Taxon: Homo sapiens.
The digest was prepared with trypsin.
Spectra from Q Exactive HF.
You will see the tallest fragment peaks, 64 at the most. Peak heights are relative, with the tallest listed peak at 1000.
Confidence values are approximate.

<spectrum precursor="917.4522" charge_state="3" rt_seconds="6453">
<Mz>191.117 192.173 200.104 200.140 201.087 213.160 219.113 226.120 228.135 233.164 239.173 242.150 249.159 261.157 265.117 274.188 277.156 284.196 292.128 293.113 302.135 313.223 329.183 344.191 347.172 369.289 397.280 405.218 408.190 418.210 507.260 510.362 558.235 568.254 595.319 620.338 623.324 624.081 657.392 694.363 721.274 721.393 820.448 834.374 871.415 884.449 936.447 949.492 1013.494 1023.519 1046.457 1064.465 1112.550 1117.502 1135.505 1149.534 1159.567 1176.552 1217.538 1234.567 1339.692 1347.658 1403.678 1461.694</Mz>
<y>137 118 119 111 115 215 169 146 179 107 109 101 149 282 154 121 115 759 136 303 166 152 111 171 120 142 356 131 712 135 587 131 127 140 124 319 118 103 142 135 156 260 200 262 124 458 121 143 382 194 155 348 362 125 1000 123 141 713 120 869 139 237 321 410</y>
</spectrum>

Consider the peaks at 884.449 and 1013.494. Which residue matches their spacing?
It works out to 129.045, which fits glutamate (E) (residue mass 129.043).

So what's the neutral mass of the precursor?
The m/z less the proton mass (1.00728), all multiplied by 3, is 2749.335 Da.

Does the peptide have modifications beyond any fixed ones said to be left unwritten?
The answer is yes: oxidation on M22.

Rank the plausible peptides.
DFGTHYITEAVLGGIYEYTLVM(ox)NK [secure]

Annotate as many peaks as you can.
int(EA) = 201.087, int(VL) = 213.160, int(LGG) = 228.135, int(YI-CO) = 249.159, y2 = 261.157, int(YT) = 265.117, int(YI) = 277.156, int(AVL) = 284.196, a3 = 292.128, int(YE) = 293.113, int(TEA) = 302.135, y3-CH4SO = 344.191, y3 = 408.190, y4 = 507.260, b5 = 558.235, b10^2+ = 568.254, y5 = 620.338, y6-CH4SO = 657.392, y6 = 721.393, y7-CH4SO = 820.448, b7 = 834.374, y7 = 884.449, y8-CH4SO = 949.492, y8 = 1013.494, b9-H2O = 1046.457, b9 = 1064.465, b10-H2O = 1117.502, b10 = 1135.505, y9 = 1176.552, b11 = 1234.567, y12-CH4SO = 1339.692, b12 = 1347.658, y12 = 1403.678, b14 = 1461.694